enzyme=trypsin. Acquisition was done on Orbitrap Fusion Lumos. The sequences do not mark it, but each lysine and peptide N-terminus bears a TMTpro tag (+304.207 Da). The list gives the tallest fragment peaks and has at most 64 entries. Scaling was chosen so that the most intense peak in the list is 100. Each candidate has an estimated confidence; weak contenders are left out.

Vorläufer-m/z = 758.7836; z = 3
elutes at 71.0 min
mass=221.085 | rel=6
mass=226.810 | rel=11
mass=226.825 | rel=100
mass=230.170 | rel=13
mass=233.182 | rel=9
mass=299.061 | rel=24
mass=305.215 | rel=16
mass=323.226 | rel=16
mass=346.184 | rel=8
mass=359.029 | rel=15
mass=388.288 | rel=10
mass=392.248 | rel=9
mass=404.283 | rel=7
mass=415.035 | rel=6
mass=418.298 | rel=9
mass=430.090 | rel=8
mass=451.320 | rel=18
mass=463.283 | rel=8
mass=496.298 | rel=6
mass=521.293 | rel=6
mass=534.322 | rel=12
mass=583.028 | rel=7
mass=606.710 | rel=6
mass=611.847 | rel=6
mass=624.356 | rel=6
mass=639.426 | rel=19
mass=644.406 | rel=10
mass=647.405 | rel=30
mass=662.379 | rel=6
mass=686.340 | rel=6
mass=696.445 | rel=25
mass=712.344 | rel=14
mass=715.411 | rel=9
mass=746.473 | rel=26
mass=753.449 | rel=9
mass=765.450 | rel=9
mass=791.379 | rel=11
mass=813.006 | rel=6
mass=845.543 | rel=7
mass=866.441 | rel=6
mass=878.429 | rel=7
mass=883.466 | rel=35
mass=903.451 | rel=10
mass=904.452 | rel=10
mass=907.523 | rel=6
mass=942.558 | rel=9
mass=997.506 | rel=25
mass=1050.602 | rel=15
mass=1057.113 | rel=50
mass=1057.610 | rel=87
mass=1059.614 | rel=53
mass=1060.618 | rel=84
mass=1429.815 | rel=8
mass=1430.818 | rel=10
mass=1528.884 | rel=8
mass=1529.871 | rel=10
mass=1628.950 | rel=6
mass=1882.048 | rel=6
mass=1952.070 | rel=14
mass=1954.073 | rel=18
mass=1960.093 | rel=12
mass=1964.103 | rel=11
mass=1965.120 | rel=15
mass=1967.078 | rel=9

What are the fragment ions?
883.466: y7, 997.506: y8, 1429.815: y9, 715.411: y9^2, 1528.884: y10, 392.248: b1, 463.283: b2, 534.322: b3, 647.405: b4, 746.473: b5, 845.543: b6, 639.426: b7^2, 696.445: b8^2, 866.441: y7-NH3, 644.406: int KNP, 305.215: tag ion, 1430.818: y9 13C

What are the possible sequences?
SAALVVKNPYLTYAR
Estimated confidence: 99%
Alternative assignments: nothing close

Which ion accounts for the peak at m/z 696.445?
m/z 696.445: b8^2, the first 8 residues (SAALVVKN), charge 2+.

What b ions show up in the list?
b1, b2, b3, b4, b5, b6, b7 and b8.

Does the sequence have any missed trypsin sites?
Missed after K7; count 1.